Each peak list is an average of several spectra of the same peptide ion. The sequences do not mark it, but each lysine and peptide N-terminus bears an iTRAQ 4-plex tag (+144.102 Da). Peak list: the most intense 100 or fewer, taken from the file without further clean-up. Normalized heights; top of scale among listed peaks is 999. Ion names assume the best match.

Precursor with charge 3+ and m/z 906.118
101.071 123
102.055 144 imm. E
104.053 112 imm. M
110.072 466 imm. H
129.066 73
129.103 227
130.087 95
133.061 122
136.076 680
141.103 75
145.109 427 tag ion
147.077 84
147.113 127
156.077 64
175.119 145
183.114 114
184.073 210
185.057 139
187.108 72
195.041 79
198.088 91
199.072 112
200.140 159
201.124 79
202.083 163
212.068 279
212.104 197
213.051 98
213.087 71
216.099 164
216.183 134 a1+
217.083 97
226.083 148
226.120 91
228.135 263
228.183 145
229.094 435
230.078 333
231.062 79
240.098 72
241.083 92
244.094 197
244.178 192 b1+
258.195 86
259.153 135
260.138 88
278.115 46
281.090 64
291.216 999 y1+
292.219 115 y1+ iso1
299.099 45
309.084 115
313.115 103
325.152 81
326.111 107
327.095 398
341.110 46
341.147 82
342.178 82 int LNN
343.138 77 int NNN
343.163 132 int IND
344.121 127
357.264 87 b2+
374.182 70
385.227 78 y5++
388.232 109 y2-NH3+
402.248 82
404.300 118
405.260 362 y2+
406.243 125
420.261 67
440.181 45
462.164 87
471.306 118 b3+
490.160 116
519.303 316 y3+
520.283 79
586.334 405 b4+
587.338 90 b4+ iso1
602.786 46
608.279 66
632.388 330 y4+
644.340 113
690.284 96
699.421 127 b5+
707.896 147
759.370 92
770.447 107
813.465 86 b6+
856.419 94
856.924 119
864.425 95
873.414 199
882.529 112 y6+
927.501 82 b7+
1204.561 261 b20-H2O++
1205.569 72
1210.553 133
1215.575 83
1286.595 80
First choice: VINDLNNTGEMNNNM[Oxidation]IHLNNK
Match confidence: low
Other contenders: VINDLNNTGEM[Oxidation]NNNMIHLNNK (low)
The peaks do not settle the modification site.

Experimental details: Organism of origin: Plasmodium falciparum. The method of fragmentation was HCD.